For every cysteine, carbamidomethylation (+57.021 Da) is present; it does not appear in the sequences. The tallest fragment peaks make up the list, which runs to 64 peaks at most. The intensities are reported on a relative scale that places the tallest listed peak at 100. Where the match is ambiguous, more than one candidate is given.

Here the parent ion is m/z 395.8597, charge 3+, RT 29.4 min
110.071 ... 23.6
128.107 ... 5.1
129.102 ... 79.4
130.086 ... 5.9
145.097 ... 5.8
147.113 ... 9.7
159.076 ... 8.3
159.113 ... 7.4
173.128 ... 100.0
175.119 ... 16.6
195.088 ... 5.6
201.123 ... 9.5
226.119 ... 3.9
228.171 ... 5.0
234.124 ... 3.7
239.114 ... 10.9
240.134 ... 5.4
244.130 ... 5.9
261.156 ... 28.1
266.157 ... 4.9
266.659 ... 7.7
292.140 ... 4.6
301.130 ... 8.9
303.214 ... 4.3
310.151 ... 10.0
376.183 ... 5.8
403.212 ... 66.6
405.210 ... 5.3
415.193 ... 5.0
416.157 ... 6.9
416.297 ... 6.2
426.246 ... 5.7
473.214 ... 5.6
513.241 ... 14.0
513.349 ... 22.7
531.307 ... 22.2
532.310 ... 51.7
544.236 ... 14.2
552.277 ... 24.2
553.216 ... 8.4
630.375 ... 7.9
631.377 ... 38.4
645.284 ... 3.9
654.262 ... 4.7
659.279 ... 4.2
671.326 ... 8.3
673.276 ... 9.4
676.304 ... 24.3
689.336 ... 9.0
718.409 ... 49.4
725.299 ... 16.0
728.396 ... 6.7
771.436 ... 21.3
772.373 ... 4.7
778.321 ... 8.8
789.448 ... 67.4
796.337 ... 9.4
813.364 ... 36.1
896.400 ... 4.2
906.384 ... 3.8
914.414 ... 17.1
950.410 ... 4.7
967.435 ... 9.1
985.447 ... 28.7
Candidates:
1. SLATHYHDNK (prob. 0.99)
Chemical formula: C51H76N16O17
Calculated monoisotopic mass: 1184.5574 Da
Measured neutral mass: 1184.557 Da
Stretches of unproven order: S1-L2
Assignments: [(110.071, "immonium H"), (129.102, "y1-H2O"), (130.086, "y1-NH3"), (147.113, "y1"), (173.128, "a2"), (201.123, "b2"), (244.130, "y2-NH3"), (261.156, "y2"), (292.140, "internal-ATH-H2O"), (310.151, "internal-ATH"), (376.183, "y3"), (416.157, "internal-YHD"), (473.214, "internal-ATHY"), (513.241, "y4"), (553.216, "internal-HYHD"), (659.279, "y5-NH3"), (676.304, "y5"), (796.337, "y6-NH3"), (813.364, "y6"), (896.400, "y7-H2O"), (914.414, "y7"), (967.435, "y8-H2O"), (985.447, "y8")]

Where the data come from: Digestion protease: trypsin. Spectra from Orbitrap Exploris 480.